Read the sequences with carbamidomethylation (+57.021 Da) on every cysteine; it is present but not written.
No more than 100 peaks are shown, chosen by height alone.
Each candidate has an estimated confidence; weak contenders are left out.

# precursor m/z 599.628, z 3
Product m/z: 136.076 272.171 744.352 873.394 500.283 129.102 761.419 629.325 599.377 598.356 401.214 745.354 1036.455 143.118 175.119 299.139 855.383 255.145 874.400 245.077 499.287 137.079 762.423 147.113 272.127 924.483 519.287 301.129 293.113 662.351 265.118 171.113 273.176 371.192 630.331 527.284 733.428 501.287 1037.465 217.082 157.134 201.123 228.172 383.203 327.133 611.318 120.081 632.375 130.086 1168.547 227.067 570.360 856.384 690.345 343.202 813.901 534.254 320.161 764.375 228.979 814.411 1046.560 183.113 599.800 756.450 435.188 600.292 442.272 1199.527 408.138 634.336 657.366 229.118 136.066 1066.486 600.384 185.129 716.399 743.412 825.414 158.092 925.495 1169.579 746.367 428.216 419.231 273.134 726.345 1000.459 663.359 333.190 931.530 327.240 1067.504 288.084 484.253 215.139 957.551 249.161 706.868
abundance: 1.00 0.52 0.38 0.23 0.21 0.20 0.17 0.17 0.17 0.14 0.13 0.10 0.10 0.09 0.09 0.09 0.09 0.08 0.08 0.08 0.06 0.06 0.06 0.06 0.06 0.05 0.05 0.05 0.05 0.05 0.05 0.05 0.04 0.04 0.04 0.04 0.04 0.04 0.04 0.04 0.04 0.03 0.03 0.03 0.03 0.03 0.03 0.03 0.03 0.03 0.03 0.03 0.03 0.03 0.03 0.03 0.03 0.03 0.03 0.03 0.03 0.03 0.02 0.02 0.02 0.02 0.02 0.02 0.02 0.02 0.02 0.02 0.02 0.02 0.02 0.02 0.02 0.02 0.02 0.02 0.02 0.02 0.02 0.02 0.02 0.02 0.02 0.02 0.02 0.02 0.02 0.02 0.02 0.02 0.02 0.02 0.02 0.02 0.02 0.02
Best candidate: VKVN[Deamidated]GVYYEDEVEPR
Reliability: 98%
PTMs: deamidation on N4 | Molecular formula: C80H121N19O28 | Calculated mass: 1795.8628 Da | Share of listed intensity explained: 71% | Order not shown by the fragments: V1-K2, N4-G5
Ion assignments: [(136.076, "imm Y"), (137.079, "imm Y isotope"), (158.092, "y1-NH3"), (175.119, "y1"), (201.123, "EV-CO internal"), (217.082, "ED-CO internal"), (227.067, "ED-H2O internal"), (228.172, "b2"), (229.118, "EV internal"), (245.077, "ED internal"), (255.145, "y2-NH3"), (265.118, "YE-CO internal"), (272.171, "y2"), (273.176, "y2 isotope"), (293.113, "YE internal"), (299.139, "YY-CO internal"), (320.161, "GVY internal"), (327.133, "YY internal"), (327.240, "b3"), (371.192, "VN[Deamidated]GV internal"), (383.203, "y3-H2O"), (401.214, "y3"), (408.138, "YED internal"), (435.188, "N[Deamidated]GVY internal"), (499.287, "b5"), (500.283, "y4"), (501.287, "y4 isotope"), (611.318, "y5-H2O"), (629.325, "y5"), (630.331, "y5 isotope"), (726.345, "y6-H2O"), (733.428, "a7"), (743.412, "b7-H2O"), (744.352, "y6"), (745.354, "y6 isotope"), (761.419, "b7"), (762.423, "b7 isotope"), (855.383, "y7-H2O"), (856.384, "y7-H2O isotope"), (873.394, "y7"), (874.400, "y7 isotope"), (924.483, "b8"), (1036.455, "y8"), (1037.465, "y8 isotope"), (1168.547, "b10"), (1199.527, "y9")]

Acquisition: Sample conditions: organism: Metallosphaera javensis; material: whole cells; treatment: none (host monoculture). The proteins underwent trypsin digestion. Note that the data were acquired on Orbitrap Exploris 480 with HCD fragmentation.